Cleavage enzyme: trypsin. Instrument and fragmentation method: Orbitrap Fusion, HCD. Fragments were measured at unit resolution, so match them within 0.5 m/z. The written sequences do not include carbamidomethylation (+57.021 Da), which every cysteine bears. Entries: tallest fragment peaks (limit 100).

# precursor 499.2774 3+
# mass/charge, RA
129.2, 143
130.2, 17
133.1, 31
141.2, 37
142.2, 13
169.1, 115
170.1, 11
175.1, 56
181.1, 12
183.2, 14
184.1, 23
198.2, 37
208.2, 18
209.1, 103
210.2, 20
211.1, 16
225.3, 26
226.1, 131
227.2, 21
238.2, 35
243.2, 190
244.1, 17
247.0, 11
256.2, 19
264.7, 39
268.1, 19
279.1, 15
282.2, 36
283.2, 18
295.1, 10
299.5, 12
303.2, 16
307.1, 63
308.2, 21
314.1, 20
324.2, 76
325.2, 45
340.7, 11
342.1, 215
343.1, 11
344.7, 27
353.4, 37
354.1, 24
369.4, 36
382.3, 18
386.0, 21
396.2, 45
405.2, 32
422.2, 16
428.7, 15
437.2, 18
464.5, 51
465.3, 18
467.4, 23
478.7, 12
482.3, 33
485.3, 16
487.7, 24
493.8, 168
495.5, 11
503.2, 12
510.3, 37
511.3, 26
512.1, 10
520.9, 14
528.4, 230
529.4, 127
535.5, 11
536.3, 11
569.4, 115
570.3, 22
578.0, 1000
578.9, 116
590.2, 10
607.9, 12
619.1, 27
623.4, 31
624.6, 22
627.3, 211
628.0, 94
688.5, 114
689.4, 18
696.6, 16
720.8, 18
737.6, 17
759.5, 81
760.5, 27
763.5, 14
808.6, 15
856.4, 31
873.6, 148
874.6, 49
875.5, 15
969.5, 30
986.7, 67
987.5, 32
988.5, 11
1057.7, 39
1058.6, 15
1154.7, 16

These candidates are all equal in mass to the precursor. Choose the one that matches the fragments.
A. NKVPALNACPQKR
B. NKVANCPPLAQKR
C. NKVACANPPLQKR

NKVPALNACPQKR, option A.

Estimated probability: 99%
Assignments:
175.1	y1
225.3	b2-H2O
226.1	b2-NH3
243.2	b2
342.1	b3
369.4	b7++
528.4	y4
578.0	y10++
623.4	b6
627.3	y11++
688.5	y5
689.4	y5 iso1
759.5	y6
760.5	y6 iso1
873.6	y7
874.6	y7 iso1
986.7	y8
987.5	y8 iso1
1057.7	y9
1058.6	y9 iso1